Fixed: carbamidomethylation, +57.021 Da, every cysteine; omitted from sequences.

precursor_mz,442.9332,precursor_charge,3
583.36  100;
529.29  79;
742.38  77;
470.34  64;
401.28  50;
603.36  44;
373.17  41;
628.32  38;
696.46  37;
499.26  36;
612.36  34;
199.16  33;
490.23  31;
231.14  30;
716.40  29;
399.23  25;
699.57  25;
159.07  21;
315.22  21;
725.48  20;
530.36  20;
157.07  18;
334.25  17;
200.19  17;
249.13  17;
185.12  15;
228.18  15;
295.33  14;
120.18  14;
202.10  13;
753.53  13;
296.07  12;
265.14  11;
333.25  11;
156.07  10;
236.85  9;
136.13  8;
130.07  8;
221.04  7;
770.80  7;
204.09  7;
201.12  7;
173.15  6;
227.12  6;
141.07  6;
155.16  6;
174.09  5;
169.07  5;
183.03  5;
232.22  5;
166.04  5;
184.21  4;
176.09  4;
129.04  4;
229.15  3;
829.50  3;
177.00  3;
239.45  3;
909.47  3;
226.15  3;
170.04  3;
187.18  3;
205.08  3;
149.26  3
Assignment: RTDALANIALLR - firm
Mods: none | Calculated monoisotopic mass: 1325.7779 Da | Matched intensity: 30% | Bonds covered: 6 of 11 | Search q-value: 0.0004 | Protein: EthD domain-containing protein (MSMEI_3487, I7FEQ8) | Location: 115-126 | Protein's organism: Mycolicibacterium smegmatis
Explained peaks:
129.04 a1
130.07 b2^2+
157.07 y1-H2O
187.18 b3^2+
236.85 y4^2+
373.17 b3
401.28 y3
529.29 a5
628.32 b6
699.57 y6
742.38 b7
909.47 b9-NH3

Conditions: Species sampled: Mycolicibacterium smegmatis. The protease here was trypsin. These spectra were measured on Orbitrap Fusion. Fragment masses are of low resolution, good to about 0.5 m/z.